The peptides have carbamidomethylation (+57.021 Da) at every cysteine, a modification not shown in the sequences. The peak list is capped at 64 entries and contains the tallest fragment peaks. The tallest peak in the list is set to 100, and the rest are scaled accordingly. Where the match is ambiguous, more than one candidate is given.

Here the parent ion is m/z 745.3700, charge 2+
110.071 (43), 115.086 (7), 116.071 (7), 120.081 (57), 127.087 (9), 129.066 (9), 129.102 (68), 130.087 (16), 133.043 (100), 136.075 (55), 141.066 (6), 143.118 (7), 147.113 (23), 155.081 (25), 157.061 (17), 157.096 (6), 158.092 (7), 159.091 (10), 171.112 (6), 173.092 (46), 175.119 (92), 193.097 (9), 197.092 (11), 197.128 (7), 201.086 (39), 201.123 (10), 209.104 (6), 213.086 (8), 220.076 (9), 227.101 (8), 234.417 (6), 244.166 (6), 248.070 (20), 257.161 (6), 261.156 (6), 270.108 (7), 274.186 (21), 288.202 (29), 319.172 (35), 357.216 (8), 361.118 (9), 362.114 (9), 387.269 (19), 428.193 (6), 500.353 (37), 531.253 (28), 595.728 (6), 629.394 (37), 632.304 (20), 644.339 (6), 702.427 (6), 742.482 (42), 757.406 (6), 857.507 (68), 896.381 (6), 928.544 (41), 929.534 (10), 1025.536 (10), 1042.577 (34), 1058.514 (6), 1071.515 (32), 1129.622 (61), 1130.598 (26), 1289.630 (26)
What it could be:
* AECSNADLELLVR 0.99
Formula: C61H104N18O23S
Precursor mass error: +0.8 ppm
Share of listed intensity explained: 49%
Species: Homo sapiens
Annotation: 133.043 imm C(cam), 158.092 y1-NH3, 173.092 a2, 175.119 y1, 201.086 b2, 220.076 internal CS-CO, 248.070 internal CS, 257.161 y2-NH3, 274.186 y2, 361.118 b3, 362.114 internal CSN, 387.269 y3, 500.353 y4, 629.394 y5, 742.482 y6, 857.507 y7, 928.544 y8, 1042.577 y9, 1129.622 y10

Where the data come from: Sample organism: Homo sapiens. Experimental condition: material: lung tissue; clinical group: lung squamous cell carcinoma tumor; method: label-free LC-MS/MS, Q Exactive, basic reversed-phase fractionation; fraction: bRPLC fraction 06. The digesting enzyme was trypsin. Fragmentation: HCD.